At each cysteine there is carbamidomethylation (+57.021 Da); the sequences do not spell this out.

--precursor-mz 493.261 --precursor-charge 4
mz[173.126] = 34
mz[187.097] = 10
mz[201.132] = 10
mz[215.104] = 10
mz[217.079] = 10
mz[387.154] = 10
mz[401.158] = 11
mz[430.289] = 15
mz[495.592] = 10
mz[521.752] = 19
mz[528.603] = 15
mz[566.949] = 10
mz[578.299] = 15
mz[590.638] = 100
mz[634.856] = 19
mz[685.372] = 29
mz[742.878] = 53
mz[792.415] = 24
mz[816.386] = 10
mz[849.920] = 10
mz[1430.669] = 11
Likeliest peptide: SLADVDTILAHTMGDVRR - strong, 90%
Modifications: none
Formula: C82H140N26O28S
Calculated mass: 1969.0051 Da
Intensity explained: 78%
Bond coverage: 8 of 17
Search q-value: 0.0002
Organism: Mus musculus
Stretches of unproven order: S1-L2, L9-D15, V16-R18
Assigned peaks: 430.289 [y3], 578.299 [y10++], 634.856 [y11++], 685.372 [y12++], 742.878 [y13++], 495.592 [y13+++], 792.415 [y14++], 849.920 [y15++], 566.949 [y15+++], 590.638 [y16+++], 173.126 [a2], 215.104 [internal DV], 217.079 [internal DT]

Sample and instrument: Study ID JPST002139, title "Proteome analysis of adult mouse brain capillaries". This sample is of Mus musculus origin. Conditions of this sample: time: adult. Digestion protease: trypsin. The instrument was TripleTOF 5600.